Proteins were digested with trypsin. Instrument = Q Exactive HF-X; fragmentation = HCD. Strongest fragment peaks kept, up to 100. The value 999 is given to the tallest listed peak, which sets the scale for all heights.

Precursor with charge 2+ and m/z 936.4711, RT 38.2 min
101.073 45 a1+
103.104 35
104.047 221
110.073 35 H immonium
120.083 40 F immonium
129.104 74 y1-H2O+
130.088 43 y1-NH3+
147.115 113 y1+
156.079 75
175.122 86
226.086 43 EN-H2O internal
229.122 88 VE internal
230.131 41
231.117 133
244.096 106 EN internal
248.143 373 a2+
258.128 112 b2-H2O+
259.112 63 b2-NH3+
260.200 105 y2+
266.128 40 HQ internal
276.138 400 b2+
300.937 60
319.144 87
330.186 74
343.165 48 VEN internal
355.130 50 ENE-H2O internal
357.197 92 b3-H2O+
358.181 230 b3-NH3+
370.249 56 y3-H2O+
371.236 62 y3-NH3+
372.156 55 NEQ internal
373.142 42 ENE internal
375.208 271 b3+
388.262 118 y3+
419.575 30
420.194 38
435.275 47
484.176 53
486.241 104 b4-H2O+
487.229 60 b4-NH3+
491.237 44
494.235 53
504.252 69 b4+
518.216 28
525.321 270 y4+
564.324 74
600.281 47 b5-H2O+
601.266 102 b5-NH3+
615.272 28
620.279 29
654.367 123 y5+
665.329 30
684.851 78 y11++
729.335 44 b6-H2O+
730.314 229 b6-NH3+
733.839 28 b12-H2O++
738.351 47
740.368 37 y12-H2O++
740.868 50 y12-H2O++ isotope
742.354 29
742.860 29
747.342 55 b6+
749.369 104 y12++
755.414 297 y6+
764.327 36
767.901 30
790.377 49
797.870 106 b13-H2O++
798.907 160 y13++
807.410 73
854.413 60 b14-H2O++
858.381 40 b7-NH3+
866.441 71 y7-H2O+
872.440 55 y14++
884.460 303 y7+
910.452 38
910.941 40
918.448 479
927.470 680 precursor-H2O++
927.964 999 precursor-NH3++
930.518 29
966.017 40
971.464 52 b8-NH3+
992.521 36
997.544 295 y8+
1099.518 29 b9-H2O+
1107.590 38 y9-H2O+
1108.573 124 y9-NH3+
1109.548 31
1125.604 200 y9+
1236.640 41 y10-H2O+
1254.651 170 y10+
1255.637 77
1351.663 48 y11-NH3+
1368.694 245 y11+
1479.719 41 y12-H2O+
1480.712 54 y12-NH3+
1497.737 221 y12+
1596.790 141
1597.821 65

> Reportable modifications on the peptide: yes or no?
No, there is none to report.

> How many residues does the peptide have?
Number of residues: 15.

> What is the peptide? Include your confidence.
QFVENEQLETEHQLK, secure